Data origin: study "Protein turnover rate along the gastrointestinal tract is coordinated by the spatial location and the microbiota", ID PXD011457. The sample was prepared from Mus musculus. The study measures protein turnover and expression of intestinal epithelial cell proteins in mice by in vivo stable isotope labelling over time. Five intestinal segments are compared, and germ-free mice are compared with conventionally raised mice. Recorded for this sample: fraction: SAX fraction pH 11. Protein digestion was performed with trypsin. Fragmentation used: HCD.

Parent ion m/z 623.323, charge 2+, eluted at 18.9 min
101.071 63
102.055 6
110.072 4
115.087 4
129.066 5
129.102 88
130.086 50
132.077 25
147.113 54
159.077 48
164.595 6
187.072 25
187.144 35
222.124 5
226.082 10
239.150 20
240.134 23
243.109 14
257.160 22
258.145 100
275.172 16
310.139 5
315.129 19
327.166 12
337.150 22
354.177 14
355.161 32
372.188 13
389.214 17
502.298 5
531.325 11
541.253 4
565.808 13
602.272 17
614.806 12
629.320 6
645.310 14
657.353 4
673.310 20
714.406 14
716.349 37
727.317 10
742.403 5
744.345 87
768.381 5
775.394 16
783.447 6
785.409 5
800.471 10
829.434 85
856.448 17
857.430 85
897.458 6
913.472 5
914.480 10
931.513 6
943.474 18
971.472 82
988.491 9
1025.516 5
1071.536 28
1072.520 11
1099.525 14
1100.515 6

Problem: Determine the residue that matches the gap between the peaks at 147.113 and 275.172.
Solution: The difference is 128.059, which corresponds to glutamine (Q), residue mass 128.059.

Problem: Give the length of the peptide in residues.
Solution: 11 residues in total.

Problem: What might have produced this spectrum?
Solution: {"DAQMRAAINQK": 0.99}

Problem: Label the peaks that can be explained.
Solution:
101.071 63 imm(Q)
102.055 6 ?
110.072 4 ?
115.087 4 ?
129.066 5 ?
129.102 88 y1-H2O
130.086 50 y1-NH3
132.077 25 ?
147.113 54 y1
159.077 48 a2
164.595 6 ?
187.072 25 b2
187.144 35 ?
222.124 5 ?
226.082 10 ?
239.150 20 ?
240.134 23 ?
243.109 14 internal NQ
257.160 22 y2-H2O
258.145 100 y2-NH3
275.172 16 y2
310.139 5 ?
315.129 19 b3
327.166 12 ?
337.150 22 ?
354.177 14 ?
355.161 32 ?
372.188 13 y3-NH3
389.214 17 y3
502.298 5 y4
531.325 11 ?
541.253 4 ?
565.808 13 y10²⁺
602.272 17 b5
614.806 12 p-NH3²⁺
629.320 6 ?
645.310 14 a6
657.353 4 ?
673.310 20 b6
714.406 14 ?
716.349 37 a7
727.317 10 b7-NH3
742.403 5 ?
744.345 87 b7
768.381 5 ?
775.394 16 ?
783.447 6 y7-NH3
785.409 5 ?
800.471 10 y7
829.434 85 a8
856.448 17 ?
857.430 85 b8
897.458 6 ?
913.472 5 ?
914.480 10 y8-NH3
931.513 6 y8
943.474 18 a9
971.472 82 b9
988.491 9 ?
1025.516 5 ?
1071.536 28 a10
1072.520 11 ?
1099.525 14 b10
1100.515 6 ?

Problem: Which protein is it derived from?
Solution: Transcription and mRNA export factor ENY2 (Eny2, Q9JIX0), residues 9 to 19.